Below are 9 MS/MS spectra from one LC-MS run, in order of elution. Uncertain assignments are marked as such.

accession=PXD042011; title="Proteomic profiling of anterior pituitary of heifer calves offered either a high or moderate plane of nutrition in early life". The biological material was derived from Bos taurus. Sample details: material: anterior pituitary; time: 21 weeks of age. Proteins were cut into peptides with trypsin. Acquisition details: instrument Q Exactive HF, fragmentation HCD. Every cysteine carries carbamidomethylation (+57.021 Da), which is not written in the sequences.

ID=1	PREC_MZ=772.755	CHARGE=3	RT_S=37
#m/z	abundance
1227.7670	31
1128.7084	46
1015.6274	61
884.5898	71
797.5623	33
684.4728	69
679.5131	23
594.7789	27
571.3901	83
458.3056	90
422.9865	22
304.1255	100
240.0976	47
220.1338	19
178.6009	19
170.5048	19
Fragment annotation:
mz,ion
240.0976,b2-H2O
458.3056,y4
571.3901,y5
594.7789,b10(2+)
684.4728,y6
797.5623,y7
884.5898,y8
1015.6274,y9
1128.7084,y10
1227.7670,y11
Shortlist:
* EQAQQTHHEVLMSLILGLLR (very likely, 90%)
Observed mass: 2315.243 Da

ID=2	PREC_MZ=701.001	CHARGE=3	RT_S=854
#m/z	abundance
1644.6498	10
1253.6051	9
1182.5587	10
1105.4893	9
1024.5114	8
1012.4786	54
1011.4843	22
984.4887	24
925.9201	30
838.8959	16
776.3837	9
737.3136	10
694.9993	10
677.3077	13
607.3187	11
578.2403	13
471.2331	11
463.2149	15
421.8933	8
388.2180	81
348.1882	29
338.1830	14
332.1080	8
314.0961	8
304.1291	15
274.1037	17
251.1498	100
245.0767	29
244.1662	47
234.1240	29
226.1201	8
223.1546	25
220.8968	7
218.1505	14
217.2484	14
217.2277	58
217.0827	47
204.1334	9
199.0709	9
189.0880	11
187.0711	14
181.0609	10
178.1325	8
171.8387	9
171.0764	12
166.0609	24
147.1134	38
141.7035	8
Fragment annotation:
mz,ion
147.1134,y1
204.1334,y2
223.1546,a2
251.1498,b2
338.1830,b3
348.1882,y4
463.2149,y5
578.2403,y6
677.3077,y7
694.9993,parent-H2O(3+)
776.3837,y8
838.8959,y16(2+)
925.9201,y18(2+)
Shortlist:
* LHSSPQMAAQHHVVDDGSGK (near certain, 99%)
Protein match: Scinderin (SCIN, Q28046)
Observed mass: 2099.981 Da

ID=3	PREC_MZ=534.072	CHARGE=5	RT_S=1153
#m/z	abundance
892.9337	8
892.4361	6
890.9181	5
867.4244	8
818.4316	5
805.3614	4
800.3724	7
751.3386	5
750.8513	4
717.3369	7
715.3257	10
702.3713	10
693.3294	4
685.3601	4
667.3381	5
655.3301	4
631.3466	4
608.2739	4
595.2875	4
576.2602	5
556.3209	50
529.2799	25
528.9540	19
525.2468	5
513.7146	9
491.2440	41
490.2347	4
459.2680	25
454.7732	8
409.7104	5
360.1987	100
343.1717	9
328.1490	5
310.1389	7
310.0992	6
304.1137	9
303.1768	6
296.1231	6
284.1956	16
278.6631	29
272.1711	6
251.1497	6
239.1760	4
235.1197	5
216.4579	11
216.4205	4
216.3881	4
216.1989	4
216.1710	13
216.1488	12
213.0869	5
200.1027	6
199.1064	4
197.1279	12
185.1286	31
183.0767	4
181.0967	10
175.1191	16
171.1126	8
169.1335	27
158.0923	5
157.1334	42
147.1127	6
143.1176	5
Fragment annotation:
mz,ion
143.1176,int. VA-CO
157.1334,a2
158.0923,y1-NH3
169.1335,int. PV-CO
171.1126,int. VA
175.1191,y1
181.0967,int. PT-H2O
185.1286,b2
197.1279,int. PV
199.1064,int. PT
213.0869,int. DP
235.1197,int. PH
278.6631,y6(2+)
284.1956,b3
303.1768,y3
310.1389,int. PTE-H2O
328.1490,int. PTE
343.1717,y4-NH3
360.1987,y4
459.2680,y5
556.3209,y6
595.2875,b16(3+)
667.3381,parent(4+)
685.3601,y7
693.3294,y19(3+)
892.4361,b16(2+)
892.9337,b16(2+) isotope
Shortlist:
* ALVAPHVNNHHNHQVDPTEPVGGAR (very likely, 90%)
Protein match: Paternally expressed 10 (PEG10, A0AAA9TQR4)
Observed mass: 2665.324 Da

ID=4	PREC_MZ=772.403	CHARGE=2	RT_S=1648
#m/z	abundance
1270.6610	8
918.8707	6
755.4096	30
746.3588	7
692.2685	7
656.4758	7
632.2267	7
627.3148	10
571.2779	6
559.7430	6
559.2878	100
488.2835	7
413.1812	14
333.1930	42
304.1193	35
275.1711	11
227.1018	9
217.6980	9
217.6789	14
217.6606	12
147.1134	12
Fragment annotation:
mz,ion
147.1134,y1
275.1711,y2
488.2835,y4
571.2779,b6
746.3588,y6
Shortlist:
* LGVDDAVKEENVQK (very likely, 90%)
Protein match: Secretagogin (SCGN, A5PJN0)
Observed mass: 1542.791 Da

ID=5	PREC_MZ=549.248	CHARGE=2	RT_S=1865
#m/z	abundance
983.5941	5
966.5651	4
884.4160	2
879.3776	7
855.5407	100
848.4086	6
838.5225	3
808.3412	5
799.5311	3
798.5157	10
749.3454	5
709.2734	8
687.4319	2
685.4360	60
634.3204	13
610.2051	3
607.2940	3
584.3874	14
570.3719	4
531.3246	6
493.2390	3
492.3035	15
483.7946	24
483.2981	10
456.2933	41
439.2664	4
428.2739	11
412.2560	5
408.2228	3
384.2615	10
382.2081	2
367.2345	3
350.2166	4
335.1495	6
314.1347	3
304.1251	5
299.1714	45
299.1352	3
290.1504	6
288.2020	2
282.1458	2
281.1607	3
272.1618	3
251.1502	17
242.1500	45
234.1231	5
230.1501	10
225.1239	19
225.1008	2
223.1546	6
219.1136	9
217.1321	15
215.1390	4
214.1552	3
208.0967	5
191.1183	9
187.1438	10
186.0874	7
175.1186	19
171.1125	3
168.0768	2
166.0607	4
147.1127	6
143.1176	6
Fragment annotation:
mz,ion
175.1186,y1
191.1183,a2
219.1136,b2
290.1504,b3
335.1495,y2
610.2051,y4
709.2734,y5
808.3412,y6
879.3776,y7
Shortlist:
* AFAVVCDCR (very likely, 90%)
Protein match: Serine/threonine-protein kinase MRCK beta (CDC42BPB, E1BP72)
Observed mass: 1096.481 Da
Likely co-fragmented peptide: LHVDPENFK, 2+, precursor 549.78. Ions: y1 147.1127, b2 251.1502, b3 350.2166, y3 408.2228, y5 634.3204, y6 749.3454, y7 848.4086

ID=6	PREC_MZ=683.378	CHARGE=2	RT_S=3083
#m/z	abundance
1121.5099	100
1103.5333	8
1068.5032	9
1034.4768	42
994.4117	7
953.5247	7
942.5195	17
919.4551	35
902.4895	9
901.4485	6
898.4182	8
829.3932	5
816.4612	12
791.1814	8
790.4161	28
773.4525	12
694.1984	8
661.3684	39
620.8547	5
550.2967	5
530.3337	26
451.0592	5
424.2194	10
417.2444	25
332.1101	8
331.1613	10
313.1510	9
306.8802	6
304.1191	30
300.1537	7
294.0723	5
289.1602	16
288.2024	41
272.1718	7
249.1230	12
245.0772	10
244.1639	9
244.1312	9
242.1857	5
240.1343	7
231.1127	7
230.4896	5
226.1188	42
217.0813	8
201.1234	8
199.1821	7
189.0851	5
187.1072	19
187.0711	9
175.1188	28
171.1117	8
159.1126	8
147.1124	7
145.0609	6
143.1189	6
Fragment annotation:
mz,ion
175.1188,y1
187.0711,b2
289.1602,y2
300.1537,b3
550.2967,b5
816.4612,y7
953.5247,y8
Shortlist:
* EGIIHSLIVDNR (very likely, 90%)
Protein match: Fas apoptotic inhibitory molecule 1 (FAIM, Q0IIF6)
Observed mass: 1364.741 Da
Likely co-fragmented peptide: GSVSDEEMLELR, 2+, precursor 682.82. Ions: b2 145.0609, b3 244.1312, y2 288.2024, b4 331.1613, y3 417.2444, y5 661.3684, y6 790.4161, y7 919.4551, y8 1034.4768, y9 1121.5099

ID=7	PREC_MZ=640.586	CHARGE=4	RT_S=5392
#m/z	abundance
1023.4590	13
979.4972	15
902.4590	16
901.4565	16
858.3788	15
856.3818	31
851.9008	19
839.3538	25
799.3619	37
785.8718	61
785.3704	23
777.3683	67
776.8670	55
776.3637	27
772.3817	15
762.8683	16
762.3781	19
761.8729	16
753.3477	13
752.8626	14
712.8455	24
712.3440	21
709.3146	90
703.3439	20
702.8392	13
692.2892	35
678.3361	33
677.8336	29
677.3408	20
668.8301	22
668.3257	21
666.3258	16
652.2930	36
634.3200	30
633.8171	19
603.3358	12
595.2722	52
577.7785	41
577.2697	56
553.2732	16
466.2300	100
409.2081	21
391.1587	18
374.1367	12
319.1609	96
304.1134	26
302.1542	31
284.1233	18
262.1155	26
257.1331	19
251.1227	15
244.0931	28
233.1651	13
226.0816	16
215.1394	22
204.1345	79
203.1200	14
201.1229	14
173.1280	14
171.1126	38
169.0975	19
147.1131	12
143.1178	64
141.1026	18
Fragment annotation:
mz,ion
147.1131,y1
215.1394,a2
577.7785,b11(2+)
603.3358,y11(2+)
666.3258,y6
668.8301,b13-H2O(2+)
677.8336,b13(2+)
678.3361,b13(2+) isotope
979.4972,y9
1023.4590,b10-H2O
Shortlist:
* ELVDTAHSMGITVLLDVVHSHASK (toss-up, 60%)
* something unlisted (toss-up, 40%)
Observed mass: 2558.315 Da

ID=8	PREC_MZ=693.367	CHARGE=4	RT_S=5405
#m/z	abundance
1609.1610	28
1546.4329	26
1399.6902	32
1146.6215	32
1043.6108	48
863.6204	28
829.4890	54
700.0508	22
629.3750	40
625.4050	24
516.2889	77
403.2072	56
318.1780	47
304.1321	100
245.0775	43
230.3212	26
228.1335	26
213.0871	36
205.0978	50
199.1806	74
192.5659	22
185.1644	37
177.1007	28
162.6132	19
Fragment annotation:
mz,ion
403.2072,y4
516.2889,y5
629.3750,y6
Shortlist:
* YAFLLHGYQPAHPTFAVEVLINGGR (toss-up, 60%)
* something unlisted (toss-up, 40%)
Observed mass: 2769.439 Da

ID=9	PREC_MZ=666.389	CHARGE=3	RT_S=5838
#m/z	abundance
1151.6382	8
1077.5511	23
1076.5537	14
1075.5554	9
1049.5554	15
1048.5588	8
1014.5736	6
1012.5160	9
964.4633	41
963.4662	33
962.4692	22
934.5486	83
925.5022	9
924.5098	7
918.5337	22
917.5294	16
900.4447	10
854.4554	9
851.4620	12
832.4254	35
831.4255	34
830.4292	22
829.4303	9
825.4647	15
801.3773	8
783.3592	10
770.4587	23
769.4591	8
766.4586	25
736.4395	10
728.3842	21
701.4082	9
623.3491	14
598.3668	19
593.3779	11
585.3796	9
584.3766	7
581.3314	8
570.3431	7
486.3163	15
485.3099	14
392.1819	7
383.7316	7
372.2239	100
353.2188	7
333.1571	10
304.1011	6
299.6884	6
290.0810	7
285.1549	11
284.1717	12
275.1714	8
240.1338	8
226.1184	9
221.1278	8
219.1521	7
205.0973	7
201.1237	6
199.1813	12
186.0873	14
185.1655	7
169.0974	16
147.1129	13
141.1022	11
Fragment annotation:
mz,ion
201.1237,a2
299.6884,y6(2+)
383.7316,y8(2+)
581.3314,b6
598.3668,y6
766.4586,y8
851.4620,b9
917.5294,y10-NH3
934.5486,y10
Shortlist:
* LDPAALAAQLVPAPAPAAALR (very likely, 90%)
Protein match: Proprotein convertase subtilisin/kexin type 1 inhibitor (PCSK1N, F6Q794)
Observed mass: 1996.145 Da